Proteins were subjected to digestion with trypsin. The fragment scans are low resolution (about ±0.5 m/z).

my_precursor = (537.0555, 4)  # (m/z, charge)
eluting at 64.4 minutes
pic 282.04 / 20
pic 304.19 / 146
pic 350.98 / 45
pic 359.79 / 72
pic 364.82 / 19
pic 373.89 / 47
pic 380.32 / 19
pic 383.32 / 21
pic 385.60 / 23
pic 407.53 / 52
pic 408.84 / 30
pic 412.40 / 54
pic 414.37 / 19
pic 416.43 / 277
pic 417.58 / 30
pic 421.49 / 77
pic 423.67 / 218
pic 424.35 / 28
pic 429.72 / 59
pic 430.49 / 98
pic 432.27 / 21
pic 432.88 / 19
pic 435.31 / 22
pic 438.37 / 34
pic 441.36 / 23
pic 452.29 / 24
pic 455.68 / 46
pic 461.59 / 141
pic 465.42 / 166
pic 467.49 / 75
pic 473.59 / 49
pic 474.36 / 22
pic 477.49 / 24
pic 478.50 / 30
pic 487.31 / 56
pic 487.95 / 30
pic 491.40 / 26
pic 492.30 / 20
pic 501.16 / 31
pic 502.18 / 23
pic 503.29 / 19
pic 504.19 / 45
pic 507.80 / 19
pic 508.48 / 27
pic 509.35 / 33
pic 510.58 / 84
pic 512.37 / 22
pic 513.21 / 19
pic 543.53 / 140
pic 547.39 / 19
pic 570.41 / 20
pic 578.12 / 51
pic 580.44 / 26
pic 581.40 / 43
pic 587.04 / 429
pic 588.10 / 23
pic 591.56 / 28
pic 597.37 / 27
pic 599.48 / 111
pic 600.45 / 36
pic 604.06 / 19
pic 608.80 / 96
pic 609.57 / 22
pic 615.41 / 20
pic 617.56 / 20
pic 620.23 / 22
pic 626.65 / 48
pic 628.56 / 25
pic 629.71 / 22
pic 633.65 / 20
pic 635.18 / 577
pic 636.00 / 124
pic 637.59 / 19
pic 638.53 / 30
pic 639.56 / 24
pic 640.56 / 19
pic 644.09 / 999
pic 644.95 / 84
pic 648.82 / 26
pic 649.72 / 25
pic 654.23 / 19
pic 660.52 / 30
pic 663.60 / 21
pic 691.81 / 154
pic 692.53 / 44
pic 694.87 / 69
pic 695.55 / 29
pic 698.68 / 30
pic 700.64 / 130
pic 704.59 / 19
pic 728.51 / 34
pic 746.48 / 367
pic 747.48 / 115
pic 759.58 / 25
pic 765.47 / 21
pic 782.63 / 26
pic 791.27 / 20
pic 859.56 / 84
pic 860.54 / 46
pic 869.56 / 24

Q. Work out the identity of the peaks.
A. y2 (304.19); y6 (759.58); y8^2 (465.42); y10^2 (543.53); y11^2 (587.04); y12^2 (644.09); y13^2 (700.64); b4 (512.37); b5 (599.48); b6 (746.48); b7 (859.56); b7^2 (430.49); b11^2 (608.80); y12-18^2 (635.18); b5 M+1 (600.45); b6 M+1 (747.48); b7 M+1 (860.54)

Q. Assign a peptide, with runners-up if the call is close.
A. IRELSFLNSGVGIVLKDER
Certainty: very strong, 99%